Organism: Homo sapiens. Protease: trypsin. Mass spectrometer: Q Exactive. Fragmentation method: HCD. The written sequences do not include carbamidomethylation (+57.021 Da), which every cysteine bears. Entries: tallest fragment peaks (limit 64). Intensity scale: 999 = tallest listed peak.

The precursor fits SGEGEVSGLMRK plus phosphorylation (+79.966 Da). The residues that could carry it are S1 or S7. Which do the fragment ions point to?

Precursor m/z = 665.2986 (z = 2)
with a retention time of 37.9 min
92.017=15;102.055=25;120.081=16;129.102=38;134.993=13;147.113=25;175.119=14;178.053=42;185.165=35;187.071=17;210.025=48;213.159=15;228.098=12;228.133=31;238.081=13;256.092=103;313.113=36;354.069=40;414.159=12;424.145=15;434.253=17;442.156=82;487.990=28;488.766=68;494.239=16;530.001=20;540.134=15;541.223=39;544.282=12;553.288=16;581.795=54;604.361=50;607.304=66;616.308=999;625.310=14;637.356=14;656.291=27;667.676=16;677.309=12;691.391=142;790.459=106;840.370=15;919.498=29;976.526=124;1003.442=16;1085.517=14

y6 at 691.391, y7 at 790.459 and y9 at 976.526: consistent with S1, not with S7. S1 carries the modification: S(ph)GEGEVSGLMRK.

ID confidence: 0.99
Ions assigned: 102.06 (immonium E) | 129.10 (y1-H2O) | 147.11 (y1) | 187.07 (GE internal) | 256.09 (b3-H3PO4) | 313.11 (b4-H3PO4) | 354.07 (b3) | 434.25 (y3) | 442.16 (b5-H3PO4) | 488.77 (y9++) | 540.13 (b5) | 541.22 (b6-H3PO4) | 544.28 (y10-H2O++) | 553.29 (y10++) | 581.80 (y11++) | 604.36 (y5) | 616.31 (parent-H3PO4++) | 656.29 (parent-H2O++) | 691.39 (y6) | 790.46 (y7) | 919.50 (y8) | 976.53 (y9)